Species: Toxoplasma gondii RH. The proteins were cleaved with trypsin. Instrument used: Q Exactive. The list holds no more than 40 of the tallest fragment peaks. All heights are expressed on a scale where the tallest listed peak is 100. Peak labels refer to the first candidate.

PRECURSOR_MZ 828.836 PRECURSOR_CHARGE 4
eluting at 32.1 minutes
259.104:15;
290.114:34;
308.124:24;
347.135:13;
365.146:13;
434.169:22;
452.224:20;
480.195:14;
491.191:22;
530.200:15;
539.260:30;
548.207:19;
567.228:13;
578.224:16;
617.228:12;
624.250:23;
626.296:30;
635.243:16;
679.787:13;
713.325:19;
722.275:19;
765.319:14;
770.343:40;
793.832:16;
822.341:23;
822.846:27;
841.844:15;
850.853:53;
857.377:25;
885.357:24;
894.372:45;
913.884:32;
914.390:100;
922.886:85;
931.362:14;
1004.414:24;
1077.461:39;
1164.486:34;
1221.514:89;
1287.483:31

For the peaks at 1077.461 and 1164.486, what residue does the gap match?
The step is 87.025; serine (S) has residue mass 87.032 and matches it.

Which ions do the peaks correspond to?
| m/z | ion |
|---|---|
| 914.390 | y10 |
| 1221.514 | y13 |
| 922.886 | y22^2 |
| 850.853 | y20^2 |
| 894.372 | y21^2 |
| 770.343 | y8 |
| 1077.461 | y11 |
| 1164.486 | y12 |
| 290.114 | b3-18 |
| 913.884 | y22-18^2 |
| 1287.483 | b16-18 |
| 539.260 | y5 |
| 626.296 | y6 |
| 822.846 | y19^2 isotope |
| 857.377 | y9 |
| 1004.414 | y23^2 |
| 885.357 | y21-18^2 |
| 308.124 | b3 |
| 822.341 | y19^2 |
| 434.169 | b5-18 |
| 491.191 | b6-18 |
| 452.224 | y4 |
| 713.325 | y7 |
| 722.275 | b9-18 |
| 548.207 | b7-18 |
| 793.832 | y18^2 |
| 635.243 | b8-18 |
| 841.844 | y20-18^2 |
| 259.104 | int GSGG |
| 765.319 | y17^2 |
| 347.135 | b4-18 |
| 365.146 | b4 |
| 679.787 | y14^2 |

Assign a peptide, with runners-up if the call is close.
1. GSYGSGGSSYGSGGGSYGSGGGGGGHGSYGSGSSSGGYR: 99%